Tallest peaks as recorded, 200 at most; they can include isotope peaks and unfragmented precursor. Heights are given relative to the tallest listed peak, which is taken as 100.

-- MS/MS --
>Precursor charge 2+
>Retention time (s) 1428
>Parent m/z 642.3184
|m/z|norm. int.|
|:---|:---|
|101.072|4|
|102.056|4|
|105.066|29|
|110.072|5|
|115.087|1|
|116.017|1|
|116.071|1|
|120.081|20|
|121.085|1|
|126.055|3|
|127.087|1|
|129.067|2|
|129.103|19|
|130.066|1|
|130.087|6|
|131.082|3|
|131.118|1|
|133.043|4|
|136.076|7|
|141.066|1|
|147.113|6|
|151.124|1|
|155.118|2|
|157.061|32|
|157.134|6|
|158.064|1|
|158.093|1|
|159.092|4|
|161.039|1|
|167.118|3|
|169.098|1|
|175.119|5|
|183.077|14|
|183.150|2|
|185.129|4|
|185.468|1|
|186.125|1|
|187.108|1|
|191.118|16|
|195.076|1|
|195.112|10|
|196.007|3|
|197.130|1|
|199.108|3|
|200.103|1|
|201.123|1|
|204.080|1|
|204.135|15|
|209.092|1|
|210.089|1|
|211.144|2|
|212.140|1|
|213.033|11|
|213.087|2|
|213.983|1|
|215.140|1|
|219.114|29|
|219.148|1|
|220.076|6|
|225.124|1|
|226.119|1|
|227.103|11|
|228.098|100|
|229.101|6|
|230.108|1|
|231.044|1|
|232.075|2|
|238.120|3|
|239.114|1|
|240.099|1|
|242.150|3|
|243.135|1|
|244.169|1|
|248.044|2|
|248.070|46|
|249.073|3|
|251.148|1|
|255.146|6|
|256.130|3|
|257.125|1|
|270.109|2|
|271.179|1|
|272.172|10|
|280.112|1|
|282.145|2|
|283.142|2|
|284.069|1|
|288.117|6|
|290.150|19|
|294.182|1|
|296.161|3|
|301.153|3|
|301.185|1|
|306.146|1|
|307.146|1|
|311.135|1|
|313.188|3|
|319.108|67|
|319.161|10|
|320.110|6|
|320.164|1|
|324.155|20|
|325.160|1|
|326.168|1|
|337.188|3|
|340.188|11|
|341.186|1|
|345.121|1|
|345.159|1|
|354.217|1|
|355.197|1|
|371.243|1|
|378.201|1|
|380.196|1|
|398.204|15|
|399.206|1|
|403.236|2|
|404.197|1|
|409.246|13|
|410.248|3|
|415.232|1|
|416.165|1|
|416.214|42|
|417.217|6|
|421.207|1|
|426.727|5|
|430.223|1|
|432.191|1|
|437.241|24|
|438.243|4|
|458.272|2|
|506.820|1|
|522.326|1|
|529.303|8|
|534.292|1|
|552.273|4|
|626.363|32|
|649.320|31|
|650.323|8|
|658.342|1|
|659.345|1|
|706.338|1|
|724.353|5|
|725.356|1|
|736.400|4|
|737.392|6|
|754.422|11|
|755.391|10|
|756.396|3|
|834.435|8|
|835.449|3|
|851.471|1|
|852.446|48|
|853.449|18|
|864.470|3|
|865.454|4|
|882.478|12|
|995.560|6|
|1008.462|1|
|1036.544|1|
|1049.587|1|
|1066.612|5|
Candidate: SC[+57.0215]ALPPELPN[+0.9840]GK (confident)
Mods: carbamidomethylation on C2 and deamidation on N10 | Formula: C55H90N14O19S | Monoisotopic mass: 1282.6227 Da | Mass error: -0.4 ppm | Bonds covered: 10 of 11 | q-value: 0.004 | Precursor neutral mass: 1282.622 Da
Peak assignments:
imm. E: 102.056
y1-H2O: 129.103
y1-NH3: 130.087
imm. C(cam): 133.043
y1: 147.113
y2-H2O: 186.125
y2-NH3: 187.108
y2: 204.135
a2: 220.076
b2: 248.070
b2+i: 249.073
int(PN[+0.9840]G): 270.109
y3-H2O: 301.153
int(PPE-H2O): 306.146
b3: 319.108
y3: 319.161
b3+i: 320.110
y3+i: 320.164
int(PPE): 324.155
int(PPE)+i: 325.160
int(PEL): 340.188
int(C[+57.0215]AL): 345.159
y7(2+): 378.201
y4-H2O: 398.204
y4-H2O+i: 399.206
a4: 404.197
y4: 416.214
y4+i: 417.217
y8(2+): 426.727
b4: 432.191
int(LPPE): 437.241
int(LPPE)+i: 438.243
y5: 529.303
int(PPELP): 534.292
int(PPELPN[+0.9840]): 649.320
int(PPELPN[+0.9840])+i: 650.323
y6: 658.342
y6+i: 659.345
y7: 755.391
y7+i: 756.396
y8-H2O: 834.435
y8: 852.446
y8+i: 853.449

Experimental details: The peptides result from digestion with trypsin. Instrument and fragmentation method: Q Exactive, HCD.